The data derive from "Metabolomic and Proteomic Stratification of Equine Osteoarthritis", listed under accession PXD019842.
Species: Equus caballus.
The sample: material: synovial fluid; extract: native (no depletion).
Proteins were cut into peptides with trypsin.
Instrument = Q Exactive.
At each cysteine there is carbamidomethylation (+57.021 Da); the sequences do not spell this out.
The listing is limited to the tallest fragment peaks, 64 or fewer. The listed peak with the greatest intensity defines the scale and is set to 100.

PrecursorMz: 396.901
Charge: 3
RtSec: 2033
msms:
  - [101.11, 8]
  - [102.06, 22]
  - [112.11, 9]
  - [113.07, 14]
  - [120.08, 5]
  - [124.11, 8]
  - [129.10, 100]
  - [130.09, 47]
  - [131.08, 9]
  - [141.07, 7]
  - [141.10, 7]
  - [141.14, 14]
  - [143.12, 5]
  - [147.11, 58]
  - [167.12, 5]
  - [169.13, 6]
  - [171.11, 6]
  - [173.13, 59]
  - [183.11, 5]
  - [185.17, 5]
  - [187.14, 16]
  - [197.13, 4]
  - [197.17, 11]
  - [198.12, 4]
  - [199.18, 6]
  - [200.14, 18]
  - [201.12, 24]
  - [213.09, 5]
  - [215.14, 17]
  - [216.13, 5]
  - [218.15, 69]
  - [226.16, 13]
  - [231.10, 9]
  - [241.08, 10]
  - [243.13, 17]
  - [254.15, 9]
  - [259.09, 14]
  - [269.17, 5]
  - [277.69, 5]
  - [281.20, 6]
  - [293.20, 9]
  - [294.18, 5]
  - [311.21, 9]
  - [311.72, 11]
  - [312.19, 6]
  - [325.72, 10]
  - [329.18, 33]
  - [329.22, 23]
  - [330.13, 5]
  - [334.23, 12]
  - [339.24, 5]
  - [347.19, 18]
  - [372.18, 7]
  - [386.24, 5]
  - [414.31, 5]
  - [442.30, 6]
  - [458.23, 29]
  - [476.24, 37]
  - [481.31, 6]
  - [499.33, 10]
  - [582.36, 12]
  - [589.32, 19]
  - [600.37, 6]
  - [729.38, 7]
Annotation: 147.11 (y1) | 218.15 (y2) | 347.19 (y3) | 476.24 (y4) | 589.32 (y5) | 216.13 (b2) | 329.22 (b3) | 442.30 (b4) | 499.33 (b5) | 600.37 (b6) | 129.10 (y1-H2O) | 130.09 (y1-NH3) | 200.14 (y2-H2O) | 201.12 (y2-NH3) | 329.18 (y3-H2O) | 458.23 (y4-H2O) | 729.38 (y7-H2O) | 198.12 (b2-H2O) | 311.21 (b3-H2O) | 312.19 (b3-NH3) | 481.31 (b5-H2O) | 582.36 (b6-H2O) | 101.11 (a1) | 414.31 (a4) | 143.12 (LG-CO internal) | 171.11 (LG internal) | 187.14 (TL-CO internal) | 197.13 (TL-H2O internal) | 215.14 (TL internal) | 231.10 (EE-CO internal) | 241.08 (EE-H2O internal) | 243.13 (LE internal) | 259.09 (EE internal) | 330.13 (EEA internal) | 372.18 (LEE internal) | 102.06 (E immonium)
Best candidate: KSLLGTLEEAK 99%
Calculated monoisotopic mass: 1187.6762 Da
Intensity explained: 72%
Protein: Clusterin (CLU, Q29482)
Taxon: Equus caballus
Observed mass: 1187.681 Da
Stretches of unproven order: K1-S2